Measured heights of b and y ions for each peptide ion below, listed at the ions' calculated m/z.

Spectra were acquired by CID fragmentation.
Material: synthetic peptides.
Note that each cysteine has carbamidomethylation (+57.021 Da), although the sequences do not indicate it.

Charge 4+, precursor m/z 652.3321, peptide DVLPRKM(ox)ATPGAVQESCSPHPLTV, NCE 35
215.103[0.03] (b2+)
219.134[0.05] (y2+)
283.668[0.01] (y5++)
328.187[0.04] (b3+)
332.218[0.02] (y3+)
355.221[0.02] (b6++)
375.711[0.04] (y7++)
418.561[0.03] (b12+++)
429.271[0.12] (y4+)
451.583[0.11] (b13+++)
455.726[0.06] (y8++)
464.258[0.04] (b8++)
494.270[0.15] (b14+++)
499.242[0.10] (y9++)
514.781[0.03] (b9++)
537.284[0.56] (b15+++)
563.308[0.02] (b10++)
563.763[0.07] (y10++)
566.330[0.55] (y5+)
581.341[0.03] (b5+)
591.819[0.06] (b11++)
619.638[0.10] (b17+++)
627.337[0.57] (b12++)
663.382[0.14] (y6+)
675.996[0.05] (y19+++)
676.871[0.72] (b13++)
681.000[0.02] (b19+++)
709.436[0.02] (b6+)
712.846[0.02] (y13++)
726.686[0.79] (b20+++)
740.901[0.46] (b14++)
750.414[0.27] (y7+)
759.037[0.05] (b21+++)
760.381[0.07] (y21+++)
789.883[0.07] (y15++)
796.731[0.31] (b22+++)
798.075[0.41] (y22+++)
805.422[0.40] (b15++)
831.098[1.00] (y23+++)
840.406[0.07] (y16++)
848.938[0.06] (b16++)
856.471[0.03] (b7+)
875.925[0.02] (y17++)
910.445[0.26] (y8+)
927.508[0.02] (b8+)
928.953[0.06] (b17++)
972.469[0.05] (b18++)
997.477[0.13] (y9+)
1028.556[0.01] (b9+)
1091.541[0.01] (y20++)
1126.520[0.10] (y10+)

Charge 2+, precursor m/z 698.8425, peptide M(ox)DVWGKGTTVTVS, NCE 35
263.070[0.05] (b2+)
306.166[0.11] (y3+)
362.138[0.34] (b3+)
405.234[0.03] (y4+)
496.729[0.24] (b9++)
506.282[0.08] (y5+)
546.263[0.08] (b10++)
548.217[0.26] (b4+)
567.811[0.11] (y11++)
596.787[0.84] (b11++)
605.239[0.13] (b5+)
607.330[0.03] (y6+)
625.325[0.03] (y12++)
646.321[1.00] (b12++)
664.351[0.08] (y7+)
733.334[0.18] (b6+)
849.468[0.24] (y9+)
891.403[0.11] (b8+)
992.451[0.08] (b9+)
1035.547[0.34] (y10+)
1091.519[0.66] (b10+)
1134.615[0.03] (y11+)
1192.567[0.18] (b11+)

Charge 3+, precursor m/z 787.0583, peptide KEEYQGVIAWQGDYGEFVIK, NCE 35
258.145[0.05] (b2+)
260.197[0.04] (y2+)
359.265[0.03] (y3+)
368.169[0.01] (b6++)
387.187[0.02] (b3+)
417.703[0.03] (b7++)
474.245[0.06] (b8++)
506.334[0.10] (y4+)
509.764[0.08] (b9++)
514.258[0.02] (y9++)
550.251[0.06] (b4+)
578.288[0.14] (y10++)
602.803[0.28] (b10++)
635.376[0.06] (y5+)
666.833[0.46] (b11++)
671.327[0.28] (y11++)
678.309[0.09] (b5+)
692.398[0.25] (y6+)
695.344[0.11] (b12++)
706.846[0.15] (y12++)
735.331[0.05] (b6+)
752.857[0.15] (b13++)
763.388[0.42] (y13++)
812.922[0.02] (y14++)
834.399[0.48] (b7+)
841.433[0.06] (y15++)
855.461[0.16] (y7+)
862.899[0.02] (b15++)
905.462[0.04] (y16++)
927.421[0.07] (b16++)
947.483[0.27] (b8+)
970.488[0.17] (y8+)
986.994[0.02] (y17++)
1000.955[0.04] (b17++)
1018.520[0.36] (b9+)
1027.510[1.00] (y9+)
1050.489[0.28] (b18++)
1051.515[0.14] (y18++)
1107.031[0.32] (b19++)
1116.036[0.02] (y19++)
1155.568[0.24] (y10+)
1204.600[0.12] (b10+)
1332.658[0.01] (b11+)
1341.647[0.09] (y11+)
1412.684[0.05] (y12+)
1525.769[0.02] (y13+)

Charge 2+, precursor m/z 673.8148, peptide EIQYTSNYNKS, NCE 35
234.145[0.28] (y2+)
243.134[0.20] (b2+)
313.151[0.48] (y5++)
348.188[0.36] (y3+)
356.667[0.08] (y6++)
371.193[0.40] (b3+)
407.190[0.08] (y7++)
511.251[0.44] (y4+)
534.256[0.80] (b4+)
552.751[1.00] (y9++)
621.293[0.92] (b10++)
625.294[0.64] (y5+)
635.304[0.52] (b5+)
712.326[1.00] (y6+)
722.336[0.12] (b6+)
813.374[0.84] (y7+)
836.378[0.24] (b7+)
976.437[0.64] (y8+)
999.442[0.20] (b8+)
1104.496[0.32] (y9+)
1113.485[0.64] (b9+)

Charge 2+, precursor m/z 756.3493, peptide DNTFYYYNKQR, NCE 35
230.077[0.05] (b2+)
303.178[0.10] (y2+)
331.125[0.11] (b3+)
431.272[0.10] (y3+)
436.225[0.02] (y6++)
478.193[0.04] (b4+)
517.756[0.11] (y7++)
545.315[0.25] (y4+)
591.291[0.31] (y8++)
605.264[0.01] (b9++)
641.257[0.34] (b5+)
698.836[0.89] (y10++)
708.379[0.57] (y5+)
804.320[0.03] (b6+)
871.442[0.99] (y6+)
967.383[0.01] (b7+)
1034.505[1.00] (y7+)
1181.574[0.23] (y8+)
1209.521[0.02] (b9+)
1282.621[0.05] (y9+)
1337.580[0.05] (b10+)

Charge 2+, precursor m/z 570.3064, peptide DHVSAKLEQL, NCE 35
253.093[0.69] (b2+)
260.160[0.05] (y2+)
352.162[0.50] (b3+)
389.203[0.02] (y3+)
439.194[0.08] (b4+)
440.730[0.03] (b8++)
502.287[0.03] (y4+)
504.759[0.35] (b9++)
510.231[0.06] (b5+)
512.793[0.31] (y9++)
630.382[0.09] (y5+)
638.326[0.04] (b6+)
701.419[0.13] (y6+)
751.410[0.06] (b7+)
788.451[1.00] (y7+)
880.452[0.19] (b8+)
887.520[0.62] (y8+)
1008.511[0.02] (b9+)

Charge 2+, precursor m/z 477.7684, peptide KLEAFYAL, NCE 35
203.139[0.17] (y2+)
242.186[0.02] (b2+)
366.202[0.33] (y3+)
371.229[0.10] (b3+)
376.703[0.05] (b6++)
412.221[0.36] (b7++)
442.266[0.09] (b4+)
513.271[0.06] (y4+)
584.308[0.08] (y5+)
589.334[0.47] (b5+)
713.350[0.02] (y6+)
752.398[0.40] (b6+)
823.435[1.00] (b7+)
826.435[0.01] (y7+)

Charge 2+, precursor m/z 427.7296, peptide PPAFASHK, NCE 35
147.113[0.11] (y1+)
195.113[0.06] (b2+)
266.150[0.06] (b3+)
284.172[0.03] (y2+)
330.677[0.05] (y6++)
354.677[0.25] (b7++)
371.204[0.17] (y3+)
379.203[1.00] (y7++)
413.218[0.04] (b4+)
442.241[0.03] (y4+)
484.255[0.04] (b5+)
571.287[0.16] (b6+)
589.309[0.11] (y5+)
660.346[0.17] (y6+)
708.346[0.70] (b7+)
757.399[0.41] (y7+)

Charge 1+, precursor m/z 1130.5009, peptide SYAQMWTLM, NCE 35
364.190[0.01] (y3+)
450.198[0.02] (b4+)
550.269[0.05] (y4+)
581.239[0.05] (b5+)
681.310[0.05] (y5+)
767.318[0.34] (b6+)
809.368[0.02] (y6+)
868.366[0.32] (b7+)
880.406[0.05] (y7+)
981.450[1.00] (b8+)